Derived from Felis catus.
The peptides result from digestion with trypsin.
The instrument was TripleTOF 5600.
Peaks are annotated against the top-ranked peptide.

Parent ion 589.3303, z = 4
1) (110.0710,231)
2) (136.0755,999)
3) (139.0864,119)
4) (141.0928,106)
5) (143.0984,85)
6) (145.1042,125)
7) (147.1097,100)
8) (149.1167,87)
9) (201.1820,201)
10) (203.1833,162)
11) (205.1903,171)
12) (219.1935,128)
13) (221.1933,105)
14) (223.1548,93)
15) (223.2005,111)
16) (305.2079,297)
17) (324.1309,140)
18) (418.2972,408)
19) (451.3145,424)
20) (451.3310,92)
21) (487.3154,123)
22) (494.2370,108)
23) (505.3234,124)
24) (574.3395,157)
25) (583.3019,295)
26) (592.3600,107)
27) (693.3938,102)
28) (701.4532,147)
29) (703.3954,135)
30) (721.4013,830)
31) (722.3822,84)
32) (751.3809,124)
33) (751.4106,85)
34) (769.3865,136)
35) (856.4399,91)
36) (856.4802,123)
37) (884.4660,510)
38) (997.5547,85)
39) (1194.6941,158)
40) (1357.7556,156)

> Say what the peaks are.
H immonium = 110.0710; Y immonium = 136.0755; internal GEH = 324.1309; b1 = 418.2972; y1 = 451.3145; b2-H2O = 487.3154; b2 = 505.3234; b3-H2O = 574.3395; b3 = 592.3600; y3 = 701.4532; b4-H2O = 703.3954; b4 = 721.4013; b5 = 884.4660; b6 = 997.5547; y8 = 1194.6941; y9 = 1357.7556

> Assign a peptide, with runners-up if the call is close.
#1 (+304.21)-LSSEYIYGIGEHIHK(+304.21) [99%]

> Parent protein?
P-type domain-containing protein (SI, A0ABI7WVT0), residues 235 to 249.

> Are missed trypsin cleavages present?
The peptide contains none.